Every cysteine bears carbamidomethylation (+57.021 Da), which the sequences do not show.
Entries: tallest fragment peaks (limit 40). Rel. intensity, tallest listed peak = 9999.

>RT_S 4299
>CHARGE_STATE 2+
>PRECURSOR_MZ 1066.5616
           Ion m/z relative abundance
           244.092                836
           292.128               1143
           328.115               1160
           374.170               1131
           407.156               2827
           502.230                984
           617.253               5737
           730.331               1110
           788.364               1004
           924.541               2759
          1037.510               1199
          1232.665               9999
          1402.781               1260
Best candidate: [Gln->pyro-Glu]-QVYQDLGIPVLNSAAGYNVK (confidence 90%)
Monoisotopic mass: 2131.0950 Da; Intensity explained: 80%; Protein match: AT-rich interactive domain-containing protein 4B (ARID4B, Q4LE39); Observed mass: 2131.109 Da
Peak labels: 1232.665 -> y12 | 1402.781 -> y14 | 374.170 -> b3 | 502.230 -> b4 | 617.253 -> b5 | 730.331 -> b6 | 244.092 -> int(QD) | 292.128 -> int(YQ) | 407.156 -> int(YQD)

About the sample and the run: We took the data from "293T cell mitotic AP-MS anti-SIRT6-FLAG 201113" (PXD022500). The sample material stems from Homo sapiens. The sample: strain: HEK293T; material: cells; treatment: paclitaxel (mitotic arrest); time: mitosis; medium: DMEM with 10% fetal bovine serum; extract: anti-FLAG immunoprecipitation, in-gel digest. The digesting enzyme was trypsin. The mass spectrometer used was Q Exactive HF, with HCD as the fragmentation method.